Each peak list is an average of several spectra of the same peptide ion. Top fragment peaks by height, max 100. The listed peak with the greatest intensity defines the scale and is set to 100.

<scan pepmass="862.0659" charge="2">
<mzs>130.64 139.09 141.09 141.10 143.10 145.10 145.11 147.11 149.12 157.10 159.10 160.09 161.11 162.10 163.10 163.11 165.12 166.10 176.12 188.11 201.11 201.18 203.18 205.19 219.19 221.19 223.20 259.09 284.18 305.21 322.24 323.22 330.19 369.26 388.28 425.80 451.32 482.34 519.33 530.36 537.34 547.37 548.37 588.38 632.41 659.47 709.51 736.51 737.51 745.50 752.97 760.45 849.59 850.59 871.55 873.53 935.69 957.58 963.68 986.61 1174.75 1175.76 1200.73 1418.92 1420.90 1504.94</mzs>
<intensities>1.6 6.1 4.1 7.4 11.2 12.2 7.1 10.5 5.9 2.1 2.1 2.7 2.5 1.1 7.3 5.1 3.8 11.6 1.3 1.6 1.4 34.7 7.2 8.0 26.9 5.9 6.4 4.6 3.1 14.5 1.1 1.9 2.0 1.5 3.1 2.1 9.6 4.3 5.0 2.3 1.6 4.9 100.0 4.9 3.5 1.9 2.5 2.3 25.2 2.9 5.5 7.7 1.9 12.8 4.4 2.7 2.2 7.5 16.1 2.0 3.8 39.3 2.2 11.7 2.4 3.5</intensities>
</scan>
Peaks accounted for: 305.21 is intact tag | 451.32 is y(1) | 530.36 is y(2)-H2O | 548.37 is y(2) | 588.38 is b(5)(2+) | 709.51 is a(1) | 737.51 is b(1) | 760.45 is y(4) | 850.59 is b(2) | 873.53 is y(5) | 935.69 is a(3) | 963.68 is b(3) | 986.61 is y(6) | 1175.76 is b(5)
Candidate: [+304.2054]-K[+304.2054]ILPDPK[+304.2054]
Estimated confidence: almost certain
PTMs: an iTRAQ 8-plex tag on the N-terminus, an iTRAQ 8-plex tag on K1 and an iTRAQ 8-plex tag on K7
Molecular formula: C59[13C]21H139N18[15N]3O19
Calculated mass: 1722.1172 Da
Share of listed intensity explained: 46%
Source protein: Small ribosomal subunit protein uS7 (rpsG, P02359)
Location: 11-17
Organism: Escherichia coli
Order not shown by the fragments: P4-D5

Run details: The analysed material came from Escherichia coli. Acquired with HCD fragmentation.